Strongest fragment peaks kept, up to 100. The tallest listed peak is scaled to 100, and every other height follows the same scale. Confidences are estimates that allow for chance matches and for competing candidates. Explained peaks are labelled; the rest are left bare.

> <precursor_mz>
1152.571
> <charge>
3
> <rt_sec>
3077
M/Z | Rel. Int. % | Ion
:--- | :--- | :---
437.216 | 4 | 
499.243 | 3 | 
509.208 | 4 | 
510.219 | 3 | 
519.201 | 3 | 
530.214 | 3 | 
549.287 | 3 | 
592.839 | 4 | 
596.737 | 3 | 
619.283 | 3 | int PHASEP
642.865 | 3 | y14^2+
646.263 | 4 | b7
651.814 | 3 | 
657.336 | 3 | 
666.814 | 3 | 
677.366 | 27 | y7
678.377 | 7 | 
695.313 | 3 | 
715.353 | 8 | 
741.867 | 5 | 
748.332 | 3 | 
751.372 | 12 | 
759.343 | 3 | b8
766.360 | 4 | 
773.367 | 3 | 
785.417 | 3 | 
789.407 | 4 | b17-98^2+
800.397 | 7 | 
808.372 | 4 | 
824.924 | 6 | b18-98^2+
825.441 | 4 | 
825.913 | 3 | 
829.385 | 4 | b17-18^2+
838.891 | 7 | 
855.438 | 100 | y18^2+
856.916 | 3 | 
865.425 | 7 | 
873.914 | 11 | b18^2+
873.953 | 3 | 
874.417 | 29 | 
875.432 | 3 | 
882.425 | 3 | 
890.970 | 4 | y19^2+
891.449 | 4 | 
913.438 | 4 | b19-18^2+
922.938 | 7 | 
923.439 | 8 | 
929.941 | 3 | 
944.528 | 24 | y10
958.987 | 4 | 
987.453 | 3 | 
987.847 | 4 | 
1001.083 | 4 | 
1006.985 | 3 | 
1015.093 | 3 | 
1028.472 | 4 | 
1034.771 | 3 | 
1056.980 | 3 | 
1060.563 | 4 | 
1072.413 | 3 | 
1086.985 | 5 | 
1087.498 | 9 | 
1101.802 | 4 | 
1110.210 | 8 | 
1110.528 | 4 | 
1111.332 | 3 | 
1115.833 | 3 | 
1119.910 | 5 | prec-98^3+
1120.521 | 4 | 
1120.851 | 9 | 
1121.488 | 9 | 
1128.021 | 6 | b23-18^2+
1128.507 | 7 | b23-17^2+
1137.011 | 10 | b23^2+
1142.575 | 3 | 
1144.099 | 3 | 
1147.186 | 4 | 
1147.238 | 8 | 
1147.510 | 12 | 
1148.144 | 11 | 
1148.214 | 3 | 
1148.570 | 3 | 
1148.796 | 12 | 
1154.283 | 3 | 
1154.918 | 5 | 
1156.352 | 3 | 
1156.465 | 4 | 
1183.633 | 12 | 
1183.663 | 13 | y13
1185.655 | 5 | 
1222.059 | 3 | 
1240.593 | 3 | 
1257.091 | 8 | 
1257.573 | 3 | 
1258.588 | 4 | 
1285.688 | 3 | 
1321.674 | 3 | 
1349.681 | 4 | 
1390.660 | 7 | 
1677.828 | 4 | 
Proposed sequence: GAPS(ph)PGVLGPHASEPQLAPPAC(cam)TPAAPAVPGPPGPR
Confidence: 0.60

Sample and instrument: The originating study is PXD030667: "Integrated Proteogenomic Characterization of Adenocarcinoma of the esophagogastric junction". Species: Homo sapiens. The digestion used trypsin. Which instrument? autoflex.